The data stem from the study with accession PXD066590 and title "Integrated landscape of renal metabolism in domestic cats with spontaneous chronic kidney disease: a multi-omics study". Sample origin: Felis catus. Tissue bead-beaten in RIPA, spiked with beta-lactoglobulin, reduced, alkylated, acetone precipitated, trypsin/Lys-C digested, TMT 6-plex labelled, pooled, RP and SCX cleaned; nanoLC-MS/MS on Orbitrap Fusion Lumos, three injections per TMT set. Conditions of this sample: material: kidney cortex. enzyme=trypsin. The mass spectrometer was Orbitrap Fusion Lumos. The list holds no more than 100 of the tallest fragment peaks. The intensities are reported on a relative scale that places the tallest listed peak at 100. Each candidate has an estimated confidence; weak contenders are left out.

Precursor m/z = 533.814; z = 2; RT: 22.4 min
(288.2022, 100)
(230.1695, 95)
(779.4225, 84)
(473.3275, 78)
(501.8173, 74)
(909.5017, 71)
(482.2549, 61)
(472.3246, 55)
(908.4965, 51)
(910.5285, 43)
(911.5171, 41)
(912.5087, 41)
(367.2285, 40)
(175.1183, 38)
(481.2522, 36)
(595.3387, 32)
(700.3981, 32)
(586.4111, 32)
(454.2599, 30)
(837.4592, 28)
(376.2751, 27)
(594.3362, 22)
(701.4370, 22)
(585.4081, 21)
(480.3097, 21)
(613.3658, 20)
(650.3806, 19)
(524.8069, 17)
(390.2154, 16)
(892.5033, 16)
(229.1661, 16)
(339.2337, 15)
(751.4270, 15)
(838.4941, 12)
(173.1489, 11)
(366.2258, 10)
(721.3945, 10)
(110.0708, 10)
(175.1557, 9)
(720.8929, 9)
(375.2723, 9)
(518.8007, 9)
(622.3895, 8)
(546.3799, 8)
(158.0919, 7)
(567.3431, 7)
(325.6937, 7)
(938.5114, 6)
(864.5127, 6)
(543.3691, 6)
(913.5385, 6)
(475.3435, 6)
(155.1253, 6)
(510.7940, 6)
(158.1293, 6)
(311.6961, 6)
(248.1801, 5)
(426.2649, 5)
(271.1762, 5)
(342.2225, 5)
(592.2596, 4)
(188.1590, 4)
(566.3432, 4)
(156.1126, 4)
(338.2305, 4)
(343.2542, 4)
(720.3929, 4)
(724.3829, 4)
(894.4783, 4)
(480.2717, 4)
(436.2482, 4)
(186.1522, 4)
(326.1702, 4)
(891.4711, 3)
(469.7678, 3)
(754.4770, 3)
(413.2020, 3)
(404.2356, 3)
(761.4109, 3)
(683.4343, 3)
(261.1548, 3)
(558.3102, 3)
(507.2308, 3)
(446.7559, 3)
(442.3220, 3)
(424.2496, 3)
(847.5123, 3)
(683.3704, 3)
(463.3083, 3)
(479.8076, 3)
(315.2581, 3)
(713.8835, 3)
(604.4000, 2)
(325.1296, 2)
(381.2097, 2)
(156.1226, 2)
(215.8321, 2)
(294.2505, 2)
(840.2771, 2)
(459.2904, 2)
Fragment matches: 288.2022 -> y2, 230.1695 -> tag ion, 779.4225 -> b5, 367.2285 -> b1, 175.1183 -> y1, 700.3981 -> y6, 454.2599 -> b2, 613.3658 -> y5, 650.3806 -> b4, 524.8069 -> precursor-H2O++, 390.2154 -> b5++, 892.5033 -> b6, 339.2337 -> a1, 751.4270 -> a5, 110.0708 -> imm H, 622.3895 -> a4, 158.0919 -> y1-NH3, 325.6937 -> b4++, 864.5127 -> a6, 426.2649 -> a2, 271.1762 -> y2-NH3, 436.2482 -> b2-H2O, 326.1702 -> internal PVE, 413.2020 -> internal SPVE, 761.4109 -> b5-H2O, 446.7559 -> b6++, 683.3704 -> y6-NH3, 381.2097 -> b5-H2O++
Assignment: [TMT6plex]-HSPVEIR - 85%
Modified residues: a TMT 6/10/11-plex tag on the N-terminus
Intensity explained: 37%
Stretches of unproven order: P3-V4